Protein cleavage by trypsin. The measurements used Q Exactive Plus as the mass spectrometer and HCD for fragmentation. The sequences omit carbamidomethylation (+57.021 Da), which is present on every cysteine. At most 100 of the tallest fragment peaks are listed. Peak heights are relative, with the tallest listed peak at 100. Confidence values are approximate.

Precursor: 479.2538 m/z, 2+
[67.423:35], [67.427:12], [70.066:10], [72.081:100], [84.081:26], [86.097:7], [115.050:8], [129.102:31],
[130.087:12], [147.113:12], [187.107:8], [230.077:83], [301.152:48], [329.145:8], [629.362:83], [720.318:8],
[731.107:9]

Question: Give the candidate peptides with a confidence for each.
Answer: GGDVPKQEK
Certainty: high

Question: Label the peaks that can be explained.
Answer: 70.066 immonium P; 72.081 immonium V; 84.081 immonium K-NH3; 115.050 b_2; 129.102 y_1-H2O; 130.087 y_1-NH3; 147.113 y_1; 230.077 b_3; 301.152 a_4; 329.145 b_4; 629.362 y_5

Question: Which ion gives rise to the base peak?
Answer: m/z 72.081 is assigned as immonium V, that is, the immonium ion of valine.

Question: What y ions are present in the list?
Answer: y1 and y5.